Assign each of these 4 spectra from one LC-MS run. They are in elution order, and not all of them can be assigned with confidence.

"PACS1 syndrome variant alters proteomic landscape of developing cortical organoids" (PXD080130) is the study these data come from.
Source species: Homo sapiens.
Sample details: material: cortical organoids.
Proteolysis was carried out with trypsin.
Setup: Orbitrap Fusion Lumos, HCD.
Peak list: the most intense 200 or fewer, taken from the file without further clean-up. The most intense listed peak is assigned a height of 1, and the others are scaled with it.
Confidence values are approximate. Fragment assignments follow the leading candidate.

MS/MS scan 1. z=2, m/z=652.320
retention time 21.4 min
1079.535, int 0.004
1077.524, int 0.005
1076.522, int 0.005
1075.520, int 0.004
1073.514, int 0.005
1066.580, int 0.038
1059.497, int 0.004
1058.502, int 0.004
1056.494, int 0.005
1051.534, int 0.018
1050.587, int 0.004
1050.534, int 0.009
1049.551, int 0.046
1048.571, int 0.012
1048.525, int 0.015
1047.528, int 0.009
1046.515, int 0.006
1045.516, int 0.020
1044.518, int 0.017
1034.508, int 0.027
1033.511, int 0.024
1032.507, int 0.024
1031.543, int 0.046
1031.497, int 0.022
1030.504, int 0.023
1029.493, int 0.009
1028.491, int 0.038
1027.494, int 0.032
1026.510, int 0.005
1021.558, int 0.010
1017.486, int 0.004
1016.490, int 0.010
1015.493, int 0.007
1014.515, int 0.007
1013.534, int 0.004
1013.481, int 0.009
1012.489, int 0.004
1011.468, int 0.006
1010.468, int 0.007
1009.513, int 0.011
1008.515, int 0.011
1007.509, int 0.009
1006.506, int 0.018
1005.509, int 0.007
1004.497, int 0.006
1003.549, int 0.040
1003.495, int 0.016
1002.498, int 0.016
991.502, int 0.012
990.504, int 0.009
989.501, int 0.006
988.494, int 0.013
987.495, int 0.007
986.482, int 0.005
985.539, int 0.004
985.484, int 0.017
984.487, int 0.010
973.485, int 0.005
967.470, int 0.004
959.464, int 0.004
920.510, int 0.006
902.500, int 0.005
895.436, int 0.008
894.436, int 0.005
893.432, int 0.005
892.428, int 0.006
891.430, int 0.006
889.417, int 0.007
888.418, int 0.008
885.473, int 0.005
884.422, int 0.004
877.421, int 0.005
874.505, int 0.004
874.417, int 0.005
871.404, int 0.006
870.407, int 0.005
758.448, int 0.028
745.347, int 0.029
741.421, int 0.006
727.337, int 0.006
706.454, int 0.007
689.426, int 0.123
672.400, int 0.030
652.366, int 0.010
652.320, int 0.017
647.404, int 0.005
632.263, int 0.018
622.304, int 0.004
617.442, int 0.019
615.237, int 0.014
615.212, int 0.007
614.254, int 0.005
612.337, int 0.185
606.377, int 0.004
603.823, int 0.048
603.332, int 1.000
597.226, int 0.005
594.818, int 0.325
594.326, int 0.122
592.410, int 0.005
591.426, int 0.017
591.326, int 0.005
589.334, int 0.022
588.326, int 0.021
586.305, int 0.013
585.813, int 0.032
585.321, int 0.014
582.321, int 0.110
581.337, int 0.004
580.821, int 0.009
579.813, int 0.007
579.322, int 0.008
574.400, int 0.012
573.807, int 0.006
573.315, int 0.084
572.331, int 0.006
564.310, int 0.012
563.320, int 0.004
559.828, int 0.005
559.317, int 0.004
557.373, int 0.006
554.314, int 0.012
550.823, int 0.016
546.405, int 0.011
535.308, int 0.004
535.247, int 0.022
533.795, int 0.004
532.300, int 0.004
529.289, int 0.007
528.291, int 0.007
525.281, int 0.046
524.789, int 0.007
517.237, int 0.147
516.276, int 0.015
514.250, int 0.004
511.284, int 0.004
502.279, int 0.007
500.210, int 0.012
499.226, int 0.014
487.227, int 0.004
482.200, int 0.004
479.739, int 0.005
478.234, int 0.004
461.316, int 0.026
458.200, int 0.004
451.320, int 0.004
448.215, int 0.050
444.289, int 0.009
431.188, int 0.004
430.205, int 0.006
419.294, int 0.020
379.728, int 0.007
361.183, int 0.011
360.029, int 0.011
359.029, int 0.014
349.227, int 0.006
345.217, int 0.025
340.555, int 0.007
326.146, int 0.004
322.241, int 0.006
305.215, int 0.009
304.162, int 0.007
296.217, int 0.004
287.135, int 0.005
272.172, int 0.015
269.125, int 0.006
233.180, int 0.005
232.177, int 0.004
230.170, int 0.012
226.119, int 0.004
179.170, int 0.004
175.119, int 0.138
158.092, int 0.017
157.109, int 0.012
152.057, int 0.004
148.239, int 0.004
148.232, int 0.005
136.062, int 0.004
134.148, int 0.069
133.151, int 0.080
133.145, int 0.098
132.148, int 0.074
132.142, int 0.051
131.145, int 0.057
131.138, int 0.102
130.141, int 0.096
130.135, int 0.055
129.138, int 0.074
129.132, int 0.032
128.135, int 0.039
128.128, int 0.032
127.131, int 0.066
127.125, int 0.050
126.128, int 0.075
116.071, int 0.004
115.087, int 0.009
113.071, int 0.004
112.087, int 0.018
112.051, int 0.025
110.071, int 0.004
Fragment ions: 175.119 y1, 304.162 y2, 361.183 y3, 448.215 y4, 615.212 y5, 461.316 b1, 574.400 b2, 689.426 b3, 157.109 y1-H2O, 158.092 y1-NH3, 287.135 y2-NH3, 430.205 y4-H2O, 431.188 y4-NH3, 517.237 y5-H3PO4, 632.263 y6-H3PO4, 745.347 y7-H3PO4, 557.373 b2-NH3, 672.400 b3-NH3, 758.448 b4-H3PO4, 379.728 b4-H3PO4^2, 902.500 b6-H3PO4, 1031.543 b7-H3PO4, 516.276 b7-H3PO4^2, 546.405 a2, 603.332 p-H3PO4^2, 652.320 p^2, 112.087 imm. R-NH3, 305.215 intact tag, 126.128 reporter, 127.125 reporter, 127.131 reporter, 128.128 reporter, 128.135 reporter, 129.132 reporter, 129.138 reporter, 130.135 reporter, 130.141 reporter, 131.138 reporter, 131.145 reporter, 132.142 reporter, 132.148 reporter, 133.145 reporter, 133.151 reporter, 134.148 reporter
Suggested sequence: (+304.21)-RLDS(+79.97)SGER 98%

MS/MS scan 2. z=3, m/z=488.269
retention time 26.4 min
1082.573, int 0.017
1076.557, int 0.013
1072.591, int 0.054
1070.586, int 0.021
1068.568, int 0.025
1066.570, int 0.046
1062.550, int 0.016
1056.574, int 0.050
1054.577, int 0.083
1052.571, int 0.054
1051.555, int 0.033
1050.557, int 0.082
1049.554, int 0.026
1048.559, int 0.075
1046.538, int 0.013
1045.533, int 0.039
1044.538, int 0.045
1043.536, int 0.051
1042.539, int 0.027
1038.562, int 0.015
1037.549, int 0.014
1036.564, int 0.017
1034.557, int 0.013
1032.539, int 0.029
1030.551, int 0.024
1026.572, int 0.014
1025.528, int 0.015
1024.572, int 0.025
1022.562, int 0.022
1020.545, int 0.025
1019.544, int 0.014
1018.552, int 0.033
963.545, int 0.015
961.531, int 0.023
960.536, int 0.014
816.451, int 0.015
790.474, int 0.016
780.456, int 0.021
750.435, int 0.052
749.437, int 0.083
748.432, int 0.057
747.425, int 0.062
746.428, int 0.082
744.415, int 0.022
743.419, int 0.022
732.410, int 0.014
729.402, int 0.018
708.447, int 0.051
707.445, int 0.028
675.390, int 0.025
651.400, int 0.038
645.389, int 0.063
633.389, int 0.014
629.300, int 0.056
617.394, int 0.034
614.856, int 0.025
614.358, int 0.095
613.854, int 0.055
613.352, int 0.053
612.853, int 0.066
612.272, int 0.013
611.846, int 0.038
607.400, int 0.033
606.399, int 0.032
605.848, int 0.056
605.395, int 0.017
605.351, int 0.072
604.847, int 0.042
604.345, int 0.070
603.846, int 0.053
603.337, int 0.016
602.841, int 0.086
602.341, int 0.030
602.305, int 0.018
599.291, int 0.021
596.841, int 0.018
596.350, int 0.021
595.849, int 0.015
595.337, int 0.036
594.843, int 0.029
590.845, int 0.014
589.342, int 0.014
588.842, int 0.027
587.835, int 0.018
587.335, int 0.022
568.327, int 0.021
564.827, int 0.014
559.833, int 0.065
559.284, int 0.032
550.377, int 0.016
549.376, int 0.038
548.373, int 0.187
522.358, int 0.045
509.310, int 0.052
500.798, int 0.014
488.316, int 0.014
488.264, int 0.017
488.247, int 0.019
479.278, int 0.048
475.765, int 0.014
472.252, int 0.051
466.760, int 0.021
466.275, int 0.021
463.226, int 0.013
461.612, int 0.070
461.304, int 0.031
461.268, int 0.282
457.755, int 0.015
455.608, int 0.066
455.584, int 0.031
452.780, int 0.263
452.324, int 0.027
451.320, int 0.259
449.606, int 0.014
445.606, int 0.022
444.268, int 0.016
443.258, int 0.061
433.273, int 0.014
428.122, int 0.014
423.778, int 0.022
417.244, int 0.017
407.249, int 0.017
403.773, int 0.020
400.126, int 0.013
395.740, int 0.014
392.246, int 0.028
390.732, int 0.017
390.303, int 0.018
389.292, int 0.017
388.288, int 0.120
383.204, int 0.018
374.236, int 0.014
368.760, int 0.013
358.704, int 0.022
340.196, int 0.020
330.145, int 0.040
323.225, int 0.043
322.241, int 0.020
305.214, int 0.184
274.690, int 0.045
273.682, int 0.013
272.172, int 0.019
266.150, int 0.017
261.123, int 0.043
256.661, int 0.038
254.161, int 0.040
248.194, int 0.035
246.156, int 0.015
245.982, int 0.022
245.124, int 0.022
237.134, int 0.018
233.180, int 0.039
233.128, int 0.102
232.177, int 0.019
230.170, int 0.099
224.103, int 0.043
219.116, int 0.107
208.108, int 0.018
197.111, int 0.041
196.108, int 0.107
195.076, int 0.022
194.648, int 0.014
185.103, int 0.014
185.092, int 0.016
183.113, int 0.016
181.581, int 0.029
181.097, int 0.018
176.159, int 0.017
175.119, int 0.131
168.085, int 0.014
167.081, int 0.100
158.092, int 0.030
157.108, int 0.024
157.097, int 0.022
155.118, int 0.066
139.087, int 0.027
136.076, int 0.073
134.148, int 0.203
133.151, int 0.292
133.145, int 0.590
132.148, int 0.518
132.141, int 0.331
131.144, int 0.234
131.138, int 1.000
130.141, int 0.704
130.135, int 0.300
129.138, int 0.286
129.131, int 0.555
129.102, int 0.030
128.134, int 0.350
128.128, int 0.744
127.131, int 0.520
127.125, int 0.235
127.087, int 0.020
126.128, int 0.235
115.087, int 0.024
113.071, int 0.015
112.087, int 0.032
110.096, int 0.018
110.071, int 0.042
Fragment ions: 451.320 y1, 522.358 y2, 651.400 y3, 452.780 y5^2, 392.246 b1, 633.389 y3-H2O, 790.474 y4-NH3, 395.740 y4-NH3^2, 444.268 y5-NH3^2, 461.268 b2-H3PO4, 457.755 b6-H3PO4^2, 455.608 p-H3PO4^3, 112.087 imm. R-NH3, 305.214 intact tag, 126.128 reporter, 127.125 reporter, 127.131 reporter, 128.128 reporter, 128.134 reporter, 129.131 reporter, 129.138 reporter, 130.135 reporter, 130.141 reporter, 131.138 reporter, 131.144 reporter, 132.141 reporter, 132.148 reporter, 133.145 reporter, 133.151 reporter, 134.148 reporter, 452.324 y1 13C
Suggested sequence: (+304.21)-SS(+79.97)PREAK(+304.21) 99%

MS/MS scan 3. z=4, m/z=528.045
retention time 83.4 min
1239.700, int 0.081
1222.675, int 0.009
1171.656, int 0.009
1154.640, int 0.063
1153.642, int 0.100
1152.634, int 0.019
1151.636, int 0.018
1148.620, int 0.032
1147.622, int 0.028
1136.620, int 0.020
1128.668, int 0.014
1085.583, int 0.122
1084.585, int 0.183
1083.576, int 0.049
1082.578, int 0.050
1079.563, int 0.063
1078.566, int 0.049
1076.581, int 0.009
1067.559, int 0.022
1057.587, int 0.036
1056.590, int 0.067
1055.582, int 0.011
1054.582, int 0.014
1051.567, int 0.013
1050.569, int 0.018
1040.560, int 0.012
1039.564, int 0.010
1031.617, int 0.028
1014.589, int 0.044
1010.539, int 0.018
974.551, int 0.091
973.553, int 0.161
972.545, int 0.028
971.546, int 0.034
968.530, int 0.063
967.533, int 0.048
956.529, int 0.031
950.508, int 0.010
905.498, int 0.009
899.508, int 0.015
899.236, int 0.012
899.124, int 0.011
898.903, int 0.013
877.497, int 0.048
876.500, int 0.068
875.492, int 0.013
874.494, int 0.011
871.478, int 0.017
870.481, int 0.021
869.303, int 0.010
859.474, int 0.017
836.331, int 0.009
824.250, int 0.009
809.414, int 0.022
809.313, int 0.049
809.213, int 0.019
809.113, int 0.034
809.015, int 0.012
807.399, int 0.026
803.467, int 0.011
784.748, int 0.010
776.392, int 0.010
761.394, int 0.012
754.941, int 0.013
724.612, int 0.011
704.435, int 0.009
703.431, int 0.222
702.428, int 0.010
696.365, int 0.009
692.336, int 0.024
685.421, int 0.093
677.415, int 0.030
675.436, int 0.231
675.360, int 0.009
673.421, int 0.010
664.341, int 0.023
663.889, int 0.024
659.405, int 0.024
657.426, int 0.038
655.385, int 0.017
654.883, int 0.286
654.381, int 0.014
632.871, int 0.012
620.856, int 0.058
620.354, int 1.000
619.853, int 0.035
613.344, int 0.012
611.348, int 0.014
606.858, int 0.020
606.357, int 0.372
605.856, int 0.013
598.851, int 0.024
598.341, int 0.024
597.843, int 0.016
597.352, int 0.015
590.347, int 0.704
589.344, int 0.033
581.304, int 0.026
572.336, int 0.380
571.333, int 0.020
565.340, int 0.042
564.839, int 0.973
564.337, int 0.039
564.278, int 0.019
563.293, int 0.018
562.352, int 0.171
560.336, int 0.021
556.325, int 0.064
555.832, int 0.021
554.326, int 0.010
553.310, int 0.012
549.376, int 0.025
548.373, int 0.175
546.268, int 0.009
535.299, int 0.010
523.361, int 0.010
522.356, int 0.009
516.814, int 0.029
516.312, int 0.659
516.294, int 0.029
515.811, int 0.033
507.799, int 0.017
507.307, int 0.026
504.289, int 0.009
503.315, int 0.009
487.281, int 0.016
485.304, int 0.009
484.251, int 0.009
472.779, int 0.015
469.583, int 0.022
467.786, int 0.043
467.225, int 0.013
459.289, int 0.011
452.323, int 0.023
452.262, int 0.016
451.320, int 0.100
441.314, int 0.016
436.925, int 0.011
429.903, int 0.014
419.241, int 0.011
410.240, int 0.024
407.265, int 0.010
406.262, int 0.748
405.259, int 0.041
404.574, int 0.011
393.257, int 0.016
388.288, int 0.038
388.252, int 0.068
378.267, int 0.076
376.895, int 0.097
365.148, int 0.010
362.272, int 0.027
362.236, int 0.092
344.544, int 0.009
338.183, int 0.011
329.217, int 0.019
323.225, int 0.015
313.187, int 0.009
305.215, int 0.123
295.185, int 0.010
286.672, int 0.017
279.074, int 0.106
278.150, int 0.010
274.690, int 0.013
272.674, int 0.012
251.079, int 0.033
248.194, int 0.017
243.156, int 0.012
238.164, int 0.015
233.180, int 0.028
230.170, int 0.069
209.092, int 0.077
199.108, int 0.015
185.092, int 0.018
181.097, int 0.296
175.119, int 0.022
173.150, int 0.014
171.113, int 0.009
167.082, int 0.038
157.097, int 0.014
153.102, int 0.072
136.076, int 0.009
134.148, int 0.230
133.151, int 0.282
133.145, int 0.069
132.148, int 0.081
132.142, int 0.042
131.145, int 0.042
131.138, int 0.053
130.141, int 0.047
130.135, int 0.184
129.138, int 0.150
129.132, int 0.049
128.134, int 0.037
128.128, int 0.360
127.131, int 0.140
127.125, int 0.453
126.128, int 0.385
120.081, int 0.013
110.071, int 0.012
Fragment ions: 451.320 y1, 548.373 y2, 274.690 y2^2, 677.415 y3, 467.786 y5^2, 1031.617 y6, 516.312 y6^2, 344.544 y6^3, 1128.668 y7, 564.839 y7^2, 376.895 y7^3, 469.583 y9^3, 406.262 b1, 503.315 b2, 590.347 b3, 703.431 b4, 659.405 y3-H2O, 1014.589 y6-NH3, 507.307 y6-H2O^2, 507.799 y6-NH3^2, 555.832 y7-H2O^2, 556.325 y7-NH3^2, 606.357 y8-H3PO4^2, 654.883 y9-H3PO4^2, 754.941 y11-H3PO4^2, 803.467 y12-H3PO4^2, 485.304 b2-H2O, 572.336 b3-H2O, 685.421 b4-H2O, 378.267 a1, 562.352 a3, 675.436 a4, 157.097 internal-PS-CO, 167.082 internal-PS-H2O, 171.113 internal-PT-CO, 181.097 internal-PT-H2O, 185.092 internal-PS, 199.108 internal-PT, 251.079 internal-PT(+79.97)-CO, 279.074 internal-PT(+79.97), 452.262 internal-PPTR, 484.251 internal-PTRE, 581.304 internal-PPTRE, 305.215 intact tag, 126.128 reporter, 127.125 reporter, 127.131 reporter, 128.128 reporter, 128.134 reporter, 129.132 reporter, 129.138 reporter, 130.135 reporter, 130.141 reporter, 131.138 reporter, 131.145 reporter, 132.142 reporter, 132.148 reporter, 133.145 reporter, 133.151 reporter, 134.148 reporter, 407.265 b1 13C, 452.323 y1 13C, 516.814 y6^2 13C, 549.376 y2 13C, 565.340 y7^2 13C, 606.858 y8-H3PO4^2 13C, 655.385 y9-H3PO4^2 13C, 704.435 b4 13C
Suggested sequence: (+304.21)-TPSLPT(+79.97)PPTREPK(+304.21) 99%

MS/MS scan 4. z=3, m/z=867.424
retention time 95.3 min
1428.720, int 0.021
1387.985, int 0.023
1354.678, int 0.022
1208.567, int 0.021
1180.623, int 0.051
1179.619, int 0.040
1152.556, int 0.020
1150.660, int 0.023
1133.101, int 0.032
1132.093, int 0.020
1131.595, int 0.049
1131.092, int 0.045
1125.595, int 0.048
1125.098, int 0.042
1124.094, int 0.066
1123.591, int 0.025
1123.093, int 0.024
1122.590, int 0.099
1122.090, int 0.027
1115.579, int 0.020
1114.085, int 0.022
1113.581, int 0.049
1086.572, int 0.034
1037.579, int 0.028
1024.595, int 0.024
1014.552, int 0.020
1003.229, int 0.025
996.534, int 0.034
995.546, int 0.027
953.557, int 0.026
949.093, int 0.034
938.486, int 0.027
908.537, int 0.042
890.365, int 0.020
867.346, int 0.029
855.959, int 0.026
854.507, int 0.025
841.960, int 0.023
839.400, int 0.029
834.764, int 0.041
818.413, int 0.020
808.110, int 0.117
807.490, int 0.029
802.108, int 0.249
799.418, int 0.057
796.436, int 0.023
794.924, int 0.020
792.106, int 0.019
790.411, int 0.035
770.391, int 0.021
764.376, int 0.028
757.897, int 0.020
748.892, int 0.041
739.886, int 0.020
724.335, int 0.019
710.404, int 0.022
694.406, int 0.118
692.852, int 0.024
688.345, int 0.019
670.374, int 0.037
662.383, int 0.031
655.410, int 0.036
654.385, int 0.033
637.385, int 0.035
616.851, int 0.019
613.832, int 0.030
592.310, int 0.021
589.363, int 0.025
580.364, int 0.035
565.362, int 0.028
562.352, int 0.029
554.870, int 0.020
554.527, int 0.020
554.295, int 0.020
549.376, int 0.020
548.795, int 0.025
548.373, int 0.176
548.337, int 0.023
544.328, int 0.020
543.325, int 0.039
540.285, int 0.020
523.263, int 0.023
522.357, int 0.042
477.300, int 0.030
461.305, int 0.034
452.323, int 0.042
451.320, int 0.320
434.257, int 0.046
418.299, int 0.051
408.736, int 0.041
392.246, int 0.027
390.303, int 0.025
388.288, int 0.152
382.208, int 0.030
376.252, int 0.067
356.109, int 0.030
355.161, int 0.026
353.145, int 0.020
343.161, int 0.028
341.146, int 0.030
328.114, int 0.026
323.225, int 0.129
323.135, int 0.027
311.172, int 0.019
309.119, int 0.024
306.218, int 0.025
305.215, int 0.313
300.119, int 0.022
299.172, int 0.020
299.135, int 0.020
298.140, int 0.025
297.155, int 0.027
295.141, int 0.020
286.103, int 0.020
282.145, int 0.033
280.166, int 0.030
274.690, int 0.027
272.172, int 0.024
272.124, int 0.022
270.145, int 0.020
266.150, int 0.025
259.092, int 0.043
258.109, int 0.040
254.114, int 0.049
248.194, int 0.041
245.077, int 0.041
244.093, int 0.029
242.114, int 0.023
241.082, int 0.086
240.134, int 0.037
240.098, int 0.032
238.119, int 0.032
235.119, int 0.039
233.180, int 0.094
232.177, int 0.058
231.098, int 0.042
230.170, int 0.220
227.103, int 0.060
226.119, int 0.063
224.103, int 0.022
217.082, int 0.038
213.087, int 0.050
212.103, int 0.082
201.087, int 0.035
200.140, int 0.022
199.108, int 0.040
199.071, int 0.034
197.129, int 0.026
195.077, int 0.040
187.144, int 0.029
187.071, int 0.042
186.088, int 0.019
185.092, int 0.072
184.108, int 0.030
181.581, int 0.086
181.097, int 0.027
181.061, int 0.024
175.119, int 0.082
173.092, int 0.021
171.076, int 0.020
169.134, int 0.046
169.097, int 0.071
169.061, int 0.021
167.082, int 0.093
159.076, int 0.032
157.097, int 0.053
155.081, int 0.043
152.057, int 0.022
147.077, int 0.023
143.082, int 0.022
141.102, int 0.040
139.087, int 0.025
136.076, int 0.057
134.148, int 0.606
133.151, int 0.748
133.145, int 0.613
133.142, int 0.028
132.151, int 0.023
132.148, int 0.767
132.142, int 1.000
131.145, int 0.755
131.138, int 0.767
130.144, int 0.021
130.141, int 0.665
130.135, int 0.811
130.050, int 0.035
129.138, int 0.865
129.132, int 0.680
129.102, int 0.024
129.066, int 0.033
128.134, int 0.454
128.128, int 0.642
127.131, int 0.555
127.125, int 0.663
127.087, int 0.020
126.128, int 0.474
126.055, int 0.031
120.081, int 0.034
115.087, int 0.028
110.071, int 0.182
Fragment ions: 451.320 y1, 580.364 y2, 637.385 y3, 694.406 y4, 807.490 y5, 908.537 y6, 1037.579 y7, 1150.660 y8, 376.252 b1, 562.352 y2-H2O, 794.924 y13-H3PO4^2, 408.736 b5-H3PO4^2, 834.764 p-H3PO4^3, 305.215 intact tag, 126.128 reporter, 127.125 reporter, 127.131 reporter, 128.128 reporter, 128.134 reporter, 129.132 reporter, 129.138 reporter, 130.135 reporter, 130.141 reporter, 130.144 reporter, 131.138 reporter, 131.145 reporter, 132.142 reporter, 132.148 reporter, 132.151 reporter, 133.142 reporter, 133.145 reporter, 133.151 reporter, 134.148 reporter, 306.218 intact tag 13C, 452.323 y1 13C
Suggested sequence: (+304.21)-ASQS(+79.97)RPNSS(+79.97)ALETLGGEK(+304.21) 25% or (+304.21)-ASQS(+79.97)RPNS(+79.97)SALETLGGEK(+304.21) 25% or (+304.21)-AS(+79.97)QSRPNSS(+79.97)ALETLGGEK(+304.21) 20% or (+304.21)-AS(+79.97)QSRPNS(+79.97)SALETLGGEK(+304.21) 15%